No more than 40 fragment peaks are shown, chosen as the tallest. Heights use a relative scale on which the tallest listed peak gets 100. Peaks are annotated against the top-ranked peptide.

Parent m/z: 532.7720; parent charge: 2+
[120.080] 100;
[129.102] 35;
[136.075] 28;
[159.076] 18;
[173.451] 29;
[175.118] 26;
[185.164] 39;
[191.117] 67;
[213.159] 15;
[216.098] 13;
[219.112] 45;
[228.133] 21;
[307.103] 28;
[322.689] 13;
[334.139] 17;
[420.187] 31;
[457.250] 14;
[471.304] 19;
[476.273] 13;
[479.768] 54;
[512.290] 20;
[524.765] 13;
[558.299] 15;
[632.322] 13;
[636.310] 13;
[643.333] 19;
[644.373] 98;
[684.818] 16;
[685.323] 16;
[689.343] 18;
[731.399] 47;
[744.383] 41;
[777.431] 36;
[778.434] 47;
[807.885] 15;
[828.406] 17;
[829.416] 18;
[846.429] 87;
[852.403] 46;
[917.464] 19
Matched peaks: 120.080 [Imm-F] | 159.076 [internal AS] | 175.118 [y1] | 191.117 [a2] | 219.112 [b2] | 322.689 [y6^2] | 334.139 [b3] | 644.373 [y6] | 731.399 [y7] | 846.429 [y8] | 917.464 [y9]
Proposed sequence: FADSPASITR - confident, 99%
Modified residues: none | Molecular formula: C46H73N13O16 | Calculated monoisotopic mass: 1063.5298 Da | Mass error: -0.4 ppm | Intensity explained: 43% | Bond coverage: 5 of 9 | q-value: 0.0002 | Order not fixed by the main ion series: P5-T9

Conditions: Study of urolithin metabolism by gut Enterocloster species. Cultures of E. asparagiformis, E. citroniae and E. pacaense were treated with urolithin M6 or DMSO vehicle, and untargeted proteomics was used to find proteins induced by the urolithin, leading to a 10-hydroxy urolithin dehydroxylase operon (uxd). Sample conditions: material: cell lysate; treatment: vehicle (DMSO); time: 4 h. Digestion was done with trypsin. Tandem mass spectra were obtained on Orbitrap Fusion.